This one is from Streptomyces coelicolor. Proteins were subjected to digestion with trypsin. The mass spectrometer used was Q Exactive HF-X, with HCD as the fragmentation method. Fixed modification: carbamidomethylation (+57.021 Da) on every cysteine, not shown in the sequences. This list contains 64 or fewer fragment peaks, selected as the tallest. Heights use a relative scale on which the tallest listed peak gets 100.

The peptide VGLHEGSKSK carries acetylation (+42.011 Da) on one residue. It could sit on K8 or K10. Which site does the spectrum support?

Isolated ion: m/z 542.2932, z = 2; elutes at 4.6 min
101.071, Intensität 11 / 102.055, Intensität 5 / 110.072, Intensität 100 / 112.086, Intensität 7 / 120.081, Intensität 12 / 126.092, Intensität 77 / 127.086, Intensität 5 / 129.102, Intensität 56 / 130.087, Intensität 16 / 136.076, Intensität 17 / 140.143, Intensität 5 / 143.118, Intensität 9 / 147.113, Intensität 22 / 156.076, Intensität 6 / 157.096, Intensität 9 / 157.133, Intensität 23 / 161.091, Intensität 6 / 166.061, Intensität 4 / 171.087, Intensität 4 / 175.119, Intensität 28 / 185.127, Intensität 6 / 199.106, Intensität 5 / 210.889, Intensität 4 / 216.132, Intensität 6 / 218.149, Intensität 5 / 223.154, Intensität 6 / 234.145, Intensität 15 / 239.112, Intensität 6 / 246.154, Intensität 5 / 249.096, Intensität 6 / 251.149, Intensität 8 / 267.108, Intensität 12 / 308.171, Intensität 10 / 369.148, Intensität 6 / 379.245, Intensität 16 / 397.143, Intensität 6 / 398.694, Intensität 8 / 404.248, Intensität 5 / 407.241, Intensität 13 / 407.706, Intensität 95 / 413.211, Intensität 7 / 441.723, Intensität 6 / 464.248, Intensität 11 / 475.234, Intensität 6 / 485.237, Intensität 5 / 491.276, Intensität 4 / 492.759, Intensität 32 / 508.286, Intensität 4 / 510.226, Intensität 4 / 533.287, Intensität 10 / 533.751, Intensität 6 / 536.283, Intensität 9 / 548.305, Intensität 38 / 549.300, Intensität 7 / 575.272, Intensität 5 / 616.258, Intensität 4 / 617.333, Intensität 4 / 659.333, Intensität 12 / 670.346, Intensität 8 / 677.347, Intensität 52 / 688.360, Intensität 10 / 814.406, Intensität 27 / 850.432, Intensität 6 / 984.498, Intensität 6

It is K8, and not K10, that fits y1 at 147.113 and y2 at 234.145. It is on K8, making the peptide VGLHEGSK[Acetyl]SK.

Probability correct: 99%
Annotation:
y1: 147.11
y2: 234.15
y3: 404.25
y5: 548.31
y6: 677.35
y7: 814.41
y7^2: 407.71
y8^2: 464.25
y9^2: 492.76
b2: 157.10
b4: 407.24
b5: 536.28
y1-NH3: 130.09
y2-H2O: 216.13
y6-H2O: 659.33
a2: 129.10
a4: 379.25
a5: 508.29
prec-H2O^2: 533.29
LH-CO internal: 223.15
HE-CO internal: 239.11
HE-H2O internal: 249.10
LH internal: 251.15
HE internal: 267.11
GLH internal: 308.17
imm E: 102.06
imm H: 110.07
imm K(ac)-NH3: 126.09
imm K(ac): 143.12